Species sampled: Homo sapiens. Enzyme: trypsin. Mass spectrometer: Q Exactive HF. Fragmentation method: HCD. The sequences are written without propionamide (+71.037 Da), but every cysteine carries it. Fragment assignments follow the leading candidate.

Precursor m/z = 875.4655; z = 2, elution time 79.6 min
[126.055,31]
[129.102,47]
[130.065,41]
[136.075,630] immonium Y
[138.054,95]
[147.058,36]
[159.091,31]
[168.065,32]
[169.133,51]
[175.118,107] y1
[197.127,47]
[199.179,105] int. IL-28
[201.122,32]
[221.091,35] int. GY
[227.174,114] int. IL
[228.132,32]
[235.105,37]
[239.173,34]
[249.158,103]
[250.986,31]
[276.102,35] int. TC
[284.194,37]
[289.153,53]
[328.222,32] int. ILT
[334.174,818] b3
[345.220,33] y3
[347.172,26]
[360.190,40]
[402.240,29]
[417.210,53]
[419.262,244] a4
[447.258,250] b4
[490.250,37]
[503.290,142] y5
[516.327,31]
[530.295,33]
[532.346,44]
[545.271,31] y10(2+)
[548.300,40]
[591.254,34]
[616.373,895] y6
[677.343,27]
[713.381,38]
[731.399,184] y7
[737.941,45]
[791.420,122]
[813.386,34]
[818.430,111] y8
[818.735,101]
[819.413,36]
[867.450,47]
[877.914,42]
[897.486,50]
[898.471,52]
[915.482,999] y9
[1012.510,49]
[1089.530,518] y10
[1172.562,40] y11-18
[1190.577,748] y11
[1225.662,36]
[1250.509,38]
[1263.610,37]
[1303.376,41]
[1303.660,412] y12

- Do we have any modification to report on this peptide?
  Yes, it is modified: deamidation on N10.

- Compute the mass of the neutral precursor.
  1748.916 Da, from (m/z − 1.00728) × 2.

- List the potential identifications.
    LGYILTCPSN[Deamidated]LGTGLR - very strong, 99%

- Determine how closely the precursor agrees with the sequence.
  From the calculated m/z, 875.4638, an error of +1.9 ppm follows.

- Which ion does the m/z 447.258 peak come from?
  The ion b4 accounts for m/z 447.258: the first 4 residues (LGYI), charge 1+.

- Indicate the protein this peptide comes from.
  Creatine kinase S-type, mitochondrial (CKMT2, P17540), residues 311 to 326 (other genes whose proteins hold it: 2).